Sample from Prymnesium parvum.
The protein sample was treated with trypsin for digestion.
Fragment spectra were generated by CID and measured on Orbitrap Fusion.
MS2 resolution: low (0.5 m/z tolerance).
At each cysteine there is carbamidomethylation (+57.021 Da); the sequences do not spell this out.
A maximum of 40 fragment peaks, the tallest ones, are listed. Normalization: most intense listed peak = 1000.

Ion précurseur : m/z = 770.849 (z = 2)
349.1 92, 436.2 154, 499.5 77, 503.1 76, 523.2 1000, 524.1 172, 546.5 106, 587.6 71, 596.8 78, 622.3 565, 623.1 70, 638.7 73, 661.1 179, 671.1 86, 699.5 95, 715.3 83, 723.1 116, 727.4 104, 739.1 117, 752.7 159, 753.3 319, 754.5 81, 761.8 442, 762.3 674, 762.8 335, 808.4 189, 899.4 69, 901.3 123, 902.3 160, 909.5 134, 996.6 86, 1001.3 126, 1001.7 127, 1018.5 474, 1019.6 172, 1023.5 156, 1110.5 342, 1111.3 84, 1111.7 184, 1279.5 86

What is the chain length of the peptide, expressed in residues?
14 residues long.

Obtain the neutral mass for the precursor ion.
1539.683 Da, from (m/z − 1.00728) × 2.

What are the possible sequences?
SNTQSNTWVSSSSR, probability 99%

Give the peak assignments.
| m/z | ion |
|---|---|
| 349.1 | y3 +SSR |
| 436.2 | y4 +S |
| 523.2 | y5 +S |
| 622.3 | y6 +V |
| 808.4 | y7 +W |
| 909.5 | y8 +T |
| 1023.5 | y9 +N |
| 1110.5 | y10 +S |
| 727.4 | y13 2+ +NTQ |
| 1018.5 | b9 |
| 1279.5 | b12 +SSS |
| 503.1 | y9-H2O 2+ |
| 715.3 | b7-H2O |
| 902.3 | b8-NH3 |
| 762.3 | prec-H2O 2+ |
| 524.1 | y5 13C |
| 623.1 | y6 13C |
| 1019.6 | b9 13C |
| 1111.3 | y10 13C |

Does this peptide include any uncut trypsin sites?
Count: 0.

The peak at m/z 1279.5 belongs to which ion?
m/z 1279.5 is b12: the first 12 residues (SNTQSNTWVSSS), charge 1+.

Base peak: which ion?
The identity of the m/z 523.2 peak is y5: the last 5 residues (SSSSR), charge 1+.

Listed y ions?
y3, y4, y5, y6, y7, y8, y9, y10 and y13.